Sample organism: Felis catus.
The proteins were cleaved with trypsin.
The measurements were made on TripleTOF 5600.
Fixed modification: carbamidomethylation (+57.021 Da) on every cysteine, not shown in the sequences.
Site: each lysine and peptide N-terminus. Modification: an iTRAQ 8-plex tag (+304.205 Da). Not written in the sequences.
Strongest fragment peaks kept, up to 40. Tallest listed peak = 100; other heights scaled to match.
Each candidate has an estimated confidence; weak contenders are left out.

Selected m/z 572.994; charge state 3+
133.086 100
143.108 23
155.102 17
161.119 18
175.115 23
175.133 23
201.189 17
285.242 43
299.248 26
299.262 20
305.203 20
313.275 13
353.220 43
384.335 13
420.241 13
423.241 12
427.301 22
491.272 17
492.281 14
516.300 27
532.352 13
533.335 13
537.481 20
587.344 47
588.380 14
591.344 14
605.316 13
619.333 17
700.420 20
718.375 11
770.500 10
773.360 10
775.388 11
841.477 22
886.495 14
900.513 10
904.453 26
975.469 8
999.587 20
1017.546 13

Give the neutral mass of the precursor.
Using (m/z − 1.00728) × 3, the mass is 1715.960 Da.

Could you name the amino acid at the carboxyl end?
R = arginine.

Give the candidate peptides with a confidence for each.
DAQVGELLALVER (99%)

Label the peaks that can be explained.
{"y5": 587.34, "y4": 516.30, "b6": 904.45, "y1": 175.12, "y9": 999.59, "y6": 700.42, "b2": 491.27, "b3": 619.33, "a3": 591.34, "b1": 420.24, "b7": 1017.55}

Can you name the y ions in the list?
y1, y4, y5, y6 and y9.

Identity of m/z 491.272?
m/z: 491.272 | Ion: b2 | Description: the first 2 residues (DA), charge 1+